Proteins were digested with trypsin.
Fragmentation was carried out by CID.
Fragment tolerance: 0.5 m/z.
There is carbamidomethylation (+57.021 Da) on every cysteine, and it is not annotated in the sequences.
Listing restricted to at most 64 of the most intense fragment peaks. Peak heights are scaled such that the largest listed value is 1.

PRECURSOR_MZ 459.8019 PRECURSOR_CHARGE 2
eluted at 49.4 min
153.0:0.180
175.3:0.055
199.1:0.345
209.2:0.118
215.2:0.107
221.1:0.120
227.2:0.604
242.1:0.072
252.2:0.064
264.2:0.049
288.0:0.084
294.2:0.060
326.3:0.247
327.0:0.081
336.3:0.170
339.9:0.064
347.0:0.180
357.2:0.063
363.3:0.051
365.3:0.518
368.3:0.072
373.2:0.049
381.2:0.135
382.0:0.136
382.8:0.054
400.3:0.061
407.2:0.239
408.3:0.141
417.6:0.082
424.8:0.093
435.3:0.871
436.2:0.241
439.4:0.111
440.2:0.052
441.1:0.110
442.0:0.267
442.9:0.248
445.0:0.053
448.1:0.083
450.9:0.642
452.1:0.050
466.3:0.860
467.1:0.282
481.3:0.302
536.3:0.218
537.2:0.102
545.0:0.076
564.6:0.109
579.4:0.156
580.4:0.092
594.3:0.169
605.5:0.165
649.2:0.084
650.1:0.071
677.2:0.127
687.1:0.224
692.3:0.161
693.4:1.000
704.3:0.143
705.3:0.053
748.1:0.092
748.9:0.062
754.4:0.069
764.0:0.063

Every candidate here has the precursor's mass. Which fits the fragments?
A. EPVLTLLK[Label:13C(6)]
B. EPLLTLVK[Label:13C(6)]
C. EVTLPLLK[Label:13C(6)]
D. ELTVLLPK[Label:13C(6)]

B
Matched b and y ion counts: 6 for A, 9 for B, 2 for C and 4 for D.

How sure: 99%
Identified fragments: 153.0 -> y1, 199.1 -> a2, 227.2 -> b2, 252.2 -> y2, 365.3 -> y3, 435.3 -> b4-H2O, 436.2 -> b4-H2O 13C, 450.9 -> precursor-H2O²⁺, 466.3 -> y4, 467.1 -> y4 13C, 536.3 -> b5-H2O, 537.2 -> b5-H2O 13C, 579.4 -> y5, 692.3 -> y6